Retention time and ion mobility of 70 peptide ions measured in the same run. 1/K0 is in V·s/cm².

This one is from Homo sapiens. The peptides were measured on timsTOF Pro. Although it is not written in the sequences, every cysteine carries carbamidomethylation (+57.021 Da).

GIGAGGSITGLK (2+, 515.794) RT 40.8 min; 1/K0 = 0.853
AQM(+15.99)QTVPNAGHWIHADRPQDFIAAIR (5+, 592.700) RT 66.4 min; 1/K0 = 0.912
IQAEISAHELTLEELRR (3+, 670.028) RT 55.2 min; 1/K0 = 0.938
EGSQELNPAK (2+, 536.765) RT 19.0 min; 1/K0 = 0.832
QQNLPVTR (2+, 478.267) RT 24.3 min; 1/K0 = 0.820
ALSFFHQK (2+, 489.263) RT 35.7 min; 1/K0 = 0.835
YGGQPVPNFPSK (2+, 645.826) RT 42.9 min; 1/K0 = 0.924
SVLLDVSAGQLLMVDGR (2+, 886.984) RT 89.5 min; 1/K0 = 1.122
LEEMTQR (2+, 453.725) RT 19.0 min; 1/K0 = 0.796
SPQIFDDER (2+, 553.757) RT 36.8 min; 1/K0 = 0.885
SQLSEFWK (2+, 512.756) RT 54.9 min; 1/K0 = 0.855
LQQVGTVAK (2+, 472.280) RT 22.5 min; 1/K0 = 0.827
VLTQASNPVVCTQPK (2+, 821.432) RT 39.8 min; 1/K0 = 1.040
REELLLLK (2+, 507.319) RT 45.2 min; 1/K0 = 0.880
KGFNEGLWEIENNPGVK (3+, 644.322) RT 59.5 min; 1/K0 = 0.846
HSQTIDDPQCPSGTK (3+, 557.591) RT 20.7 min; 1/K0 = 0.827
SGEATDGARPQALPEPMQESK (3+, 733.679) RT 39.4 min; 1/K0 = 0.892
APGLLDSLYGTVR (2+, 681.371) RT 74.9 min; 1/K0 = 0.972
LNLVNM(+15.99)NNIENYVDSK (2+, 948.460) RT 63.6 min; 1/K0 = 1.131
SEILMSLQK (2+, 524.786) RT 49.3 min; 1/K0 = 0.867
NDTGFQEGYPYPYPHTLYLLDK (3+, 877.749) RT 78.1 min; 1/K0 = 0.967
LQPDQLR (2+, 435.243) RT 27.8 min; 1/K0 = 0.797
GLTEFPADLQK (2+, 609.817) RT 54.7 min; 1/K0 = 0.920
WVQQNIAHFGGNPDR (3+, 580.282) RT 43.6 min; 1/K0 = 0.853
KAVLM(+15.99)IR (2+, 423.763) RT 21.9 min; 1/K0 = 0.827
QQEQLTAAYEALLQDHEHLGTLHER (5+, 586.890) RT 65.8 min; 1/K0 = 0.837
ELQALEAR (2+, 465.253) RT 29.6 min; 1/K0 = 0.813
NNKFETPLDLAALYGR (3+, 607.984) RT 76.3 min; 1/K0 = 0.913
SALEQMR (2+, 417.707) RT 23.1 min; 1/K0 = 0.770
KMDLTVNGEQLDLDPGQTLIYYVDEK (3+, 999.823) RT 91.7 min; 1/K0 = 1.042
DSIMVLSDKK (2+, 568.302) RT 36.9 min; 1/K0 = 0.867
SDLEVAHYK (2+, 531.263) RT 26.2 min; 1/K0 = 0.892
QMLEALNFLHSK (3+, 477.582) RT 67.4 min; 1/K0 = 0.795
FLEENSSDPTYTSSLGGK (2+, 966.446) RT 50.8 min; 1/K0 = 1.137
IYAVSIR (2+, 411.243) RT 33.2 min; 1/K0 = 0.783
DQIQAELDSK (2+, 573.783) RT 36.5 min; 1/K0 = 0.897
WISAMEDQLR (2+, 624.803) RT 55.9 min; 1/K0 = 0.908
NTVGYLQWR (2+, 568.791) RT 52.8 min; 1/K0 = 0.887
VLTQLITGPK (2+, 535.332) RT 51.7 min; 1/K0 = 0.863
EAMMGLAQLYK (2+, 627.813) RT 62.6 min; 1/K0 = 0.951
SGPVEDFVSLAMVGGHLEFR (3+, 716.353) RT 96.7 min; 1/K0 = 1.012
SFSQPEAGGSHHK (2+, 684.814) RT 3.8 min; 1/K0 = 0.963
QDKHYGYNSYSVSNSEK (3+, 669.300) RT 24.3 min; 1/K0 = 0.855
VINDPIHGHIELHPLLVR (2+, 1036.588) RT 60.1 min; 1/K0 = 1.227
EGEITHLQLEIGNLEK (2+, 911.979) RT 67.4 min; 1/K0 = 1.113
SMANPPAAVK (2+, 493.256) RT 26.0 min; 1/K0 = 0.817
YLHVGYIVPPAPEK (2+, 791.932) RT 54.6 min; 1/K0 = 1.068
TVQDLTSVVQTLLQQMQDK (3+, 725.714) RT 109.0 min; 1/K0 = 0.951
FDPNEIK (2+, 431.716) RT 33.8 min; 1/K0 = 0.792
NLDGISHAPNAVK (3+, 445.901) RT 31.7 min; 1/K0 = 0.826
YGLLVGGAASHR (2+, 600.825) RT 34.9 min; 1/K0 = 0.965
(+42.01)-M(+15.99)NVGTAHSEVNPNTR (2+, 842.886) RT 28.7 min; 1/K0 = 1.092
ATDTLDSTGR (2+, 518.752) RT 18.3 min; 1/K0 = 0.836
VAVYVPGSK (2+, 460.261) RT 36.3 min; 1/K0 = 0.793
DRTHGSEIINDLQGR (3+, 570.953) RT 37.6 min; 1/K0 = 0.782
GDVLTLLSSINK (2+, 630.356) RT 82.7 min; 1/K0 = 0.924
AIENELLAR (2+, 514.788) RT 45.4 min; 1/K0 = 0.860
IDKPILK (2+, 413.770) RT 23.4 min; 1/K0 = 0.817
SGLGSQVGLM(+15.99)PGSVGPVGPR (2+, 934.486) RT 60.7 min; 1/K0 = 1.109
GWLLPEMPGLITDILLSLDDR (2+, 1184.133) RT 114.8 min; 1/K0 = 1.291
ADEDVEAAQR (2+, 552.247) RT 17.9 min; 1/K0 = 0.847
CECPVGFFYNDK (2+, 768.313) RT 59.1 min; 1/K0 = 1.007
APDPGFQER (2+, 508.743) RT 26.2 min; 1/K0 = 0.832
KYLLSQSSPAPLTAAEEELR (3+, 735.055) RT 66.6 min; 1/K0 = 0.922
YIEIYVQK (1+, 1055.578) RT 46.1 min; 1/K0 = 1.290
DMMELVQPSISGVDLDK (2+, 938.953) RT 84.1 min; 1/K0 = 1.150
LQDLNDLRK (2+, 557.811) RT 30.4 min; 1/K0 = 0.884
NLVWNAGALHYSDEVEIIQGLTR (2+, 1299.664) RT 90.8 min; 1/K0 = 1.326
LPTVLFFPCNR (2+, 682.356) RT 79.3 min; 1/K0 = 0.974
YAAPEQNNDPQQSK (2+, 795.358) RT 20.9 min; 1/K0 = 0.990